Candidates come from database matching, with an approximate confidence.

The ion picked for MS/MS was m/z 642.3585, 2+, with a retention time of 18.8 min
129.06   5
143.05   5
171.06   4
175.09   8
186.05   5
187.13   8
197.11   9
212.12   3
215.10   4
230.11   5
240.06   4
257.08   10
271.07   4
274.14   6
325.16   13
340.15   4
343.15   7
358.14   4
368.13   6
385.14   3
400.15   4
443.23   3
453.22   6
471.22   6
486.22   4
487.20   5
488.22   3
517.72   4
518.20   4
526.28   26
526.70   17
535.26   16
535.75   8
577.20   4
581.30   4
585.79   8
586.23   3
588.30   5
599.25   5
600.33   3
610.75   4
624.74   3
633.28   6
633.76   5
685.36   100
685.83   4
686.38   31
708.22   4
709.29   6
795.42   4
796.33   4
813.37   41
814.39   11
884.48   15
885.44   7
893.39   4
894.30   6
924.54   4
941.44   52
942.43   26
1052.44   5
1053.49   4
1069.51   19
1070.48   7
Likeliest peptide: LTQGAQPTNVVR
Confidence: very high
Mods: none
Chemical formula: C54H94N18O18
Calculated monoisotopic mass: 1282.6993 Da
Explained intensity: 74%
Residues the ladder does not order: N9-V10
Assigned peaks:
129.06   5 "none"
143.05   5 "none"
171.06   4 "none"
175.09   8 "y1"
186.05   5 "none"
187.13   8 "a2"
197.11   9 "b2-H2O"
212.12   3 "none"
215.10   4 "b2"
230.11   5 "none"
240.06   4 "none"
257.08   10 "y2-NH3"
271.07   4 "none"
274.14   6 "y2"
325.16   13 "b3-H2O"
340.15   4 "none"
343.15   7 "b3"
358.14   4 "none"
368.13   6 "none"
385.14   3 "none"
400.15   4 "b4"
443.23   3 "a5"
453.22   6 "b5-H2O"
471.22   6 "b5"
486.22   4 "none"
487.20   5 "y4"
488.22   3 "none"
517.72   4 "none"
518.20   4 "none"
526.28   26 "y10-H2O 2+"
526.70   17 "none"
535.26   16 "y10 2+"
535.75   8 "none"
577.20   4 "none"
581.30   4 "b6-H2O"
585.79   8 "y11 2+"
586.23   3 "none"
588.30   5 "y5"
599.25   5 "b6"
600.33   3 "none"
610.75   4 "none"
624.74   3 "none"
633.28   6 "prec-H2O 2+"
633.76   5 "none"
685.36   100 "y6"
685.83   4 "none"
686.38   31 "none"
708.22   4 "none"
709.29   6 "none"
795.42   4 "y7-H2O"
796.33   4 "y7-NH3"
813.37   41 "y7"
814.39   11 "y7 13C"
884.48   15 "y8"
885.44   7 "y8 13C"
893.39   4 "b9-H2O"
894.30   6 "b9-NH3"
924.54   4 "y9-NH3"
941.44   52 "y9"
942.43   26 "y9 13C"
1052.44   5 "y10-NH3"
1053.49   4 "y10-NH3 13C"
1069.51   19 "y10"
1070.48   7 "y10 13C"

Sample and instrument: Sample details: organism: marine plankton community; material: filtered near-surface seawater particles. The enzyme used for digestion was trypsin. Measured on Orbitrap Fusion (HCD). Fragments were measured at unit resolution, so match them within 0.5 m/z.